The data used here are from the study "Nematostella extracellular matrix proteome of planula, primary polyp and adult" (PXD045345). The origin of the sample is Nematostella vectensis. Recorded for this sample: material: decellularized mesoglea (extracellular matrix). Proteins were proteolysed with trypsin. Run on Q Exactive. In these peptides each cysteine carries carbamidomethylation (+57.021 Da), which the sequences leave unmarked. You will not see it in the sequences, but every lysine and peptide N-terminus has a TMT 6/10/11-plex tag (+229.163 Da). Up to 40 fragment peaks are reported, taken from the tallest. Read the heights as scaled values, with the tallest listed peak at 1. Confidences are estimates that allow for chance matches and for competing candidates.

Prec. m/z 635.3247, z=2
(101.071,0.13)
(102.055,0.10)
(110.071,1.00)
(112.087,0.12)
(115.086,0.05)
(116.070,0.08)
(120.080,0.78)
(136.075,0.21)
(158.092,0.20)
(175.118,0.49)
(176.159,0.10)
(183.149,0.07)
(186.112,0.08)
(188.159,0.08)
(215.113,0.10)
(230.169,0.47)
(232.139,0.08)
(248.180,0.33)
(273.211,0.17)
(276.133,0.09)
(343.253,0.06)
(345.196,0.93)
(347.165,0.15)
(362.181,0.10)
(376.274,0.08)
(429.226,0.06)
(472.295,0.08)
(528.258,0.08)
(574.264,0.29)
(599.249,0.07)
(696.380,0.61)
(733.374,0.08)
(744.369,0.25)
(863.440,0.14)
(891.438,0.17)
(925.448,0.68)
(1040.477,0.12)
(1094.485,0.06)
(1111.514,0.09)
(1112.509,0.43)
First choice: N[+0.9840]GGDLGFFGR
Confidence in the match: high, 99%
Modified residues: deamidation on N1
Monoisotopic mass: 1268.6352 Da
Intensity explained: 58%
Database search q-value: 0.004
Precursor neutral mass: 1268.635 Da
Residues whose order the peaks leave open: G2-D4, L5-G6
Assignments:
(101.071,0.13) [?]
(102.055,0.10) [?]
(110.071,1.00) [?]
(112.087,0.12) [R-NH3 immonium]
(115.086,0.05) [?]
(116.070,0.08) [?]
(120.080,0.78) [F immonium]
(136.075,0.21) [?]
(158.092,0.20) [y1-NH3]
(175.118,0.49) [y1]
(176.159,0.10) [?]
(183.149,0.07) [?]
(186.112,0.08) [?]
(188.159,0.08) [?]
(215.113,0.10) [y2-NH3]
(230.169,0.47) [tag ion]
(232.139,0.08) [y2]
(248.180,0.33) [?]
(273.211,0.17) [?]
(276.133,0.09) [?]
(343.253,0.06) [?]
(345.196,0.93) [b1]
(347.165,0.15) [?]
(362.181,0.10) [y3-NH3]
(376.274,0.08) [?]
(429.226,0.06) [?]
(472.295,0.08) [?]
(528.258,0.08) [?]
(574.264,0.29) [b4]
(599.249,0.07) [?]
(696.380,0.61) [y6]
(733.374,0.08) [?]
(744.369,0.25) [b6]
(863.440,0.14) [a7]
(891.438,0.17) [b7]
(925.448,0.68) [y9]
(1040.477,0.12) [?]
(1094.485,0.06) [?]
(1111.514,0.09) [?]
(1112.509,0.43) [?]